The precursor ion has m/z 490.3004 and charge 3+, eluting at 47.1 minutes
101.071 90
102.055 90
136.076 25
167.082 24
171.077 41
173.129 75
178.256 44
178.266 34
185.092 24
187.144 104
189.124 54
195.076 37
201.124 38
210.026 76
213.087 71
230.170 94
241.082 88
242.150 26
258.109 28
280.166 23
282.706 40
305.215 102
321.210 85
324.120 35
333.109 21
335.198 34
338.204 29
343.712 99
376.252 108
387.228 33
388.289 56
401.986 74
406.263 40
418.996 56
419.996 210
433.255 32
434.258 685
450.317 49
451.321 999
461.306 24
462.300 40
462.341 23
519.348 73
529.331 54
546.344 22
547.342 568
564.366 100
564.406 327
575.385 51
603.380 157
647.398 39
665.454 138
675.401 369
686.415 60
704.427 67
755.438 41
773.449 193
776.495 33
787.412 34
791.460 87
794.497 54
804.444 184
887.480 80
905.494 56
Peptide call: (+304.21)-ELQETLK(+304.21)
Confidence: low
Lower-ranked matches: (+304.21)-ELQETIK(+304.21) [low]
Labelled peaks for the first candidate:
immonium Q	101.071
immonium E	102.055
internal-LQ	242.150
internal-QE	258.109
y2++	282.706
whole tag	305.215
a1+	406.263
b1+	434.258
y1+	451.321
a2+	519.348
b2-H2O+	529.331
b2+	547.342
y2+	564.406
y3+	665.454
b3+	675.401
b4-NH3+	787.412
y4+	794.497
b4+	804.444
b5-H2O+	887.480
b5+	905.494

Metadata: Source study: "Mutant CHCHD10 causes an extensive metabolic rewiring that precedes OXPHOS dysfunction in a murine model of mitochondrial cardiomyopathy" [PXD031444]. The biological material was derived from Mus musculus. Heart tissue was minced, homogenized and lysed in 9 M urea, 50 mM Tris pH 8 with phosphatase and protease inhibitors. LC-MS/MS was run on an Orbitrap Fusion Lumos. Sample conditions: material: heart. Digestion protease: trypsin. Acquisition: HCD on Orbitrap Fusion Lumos.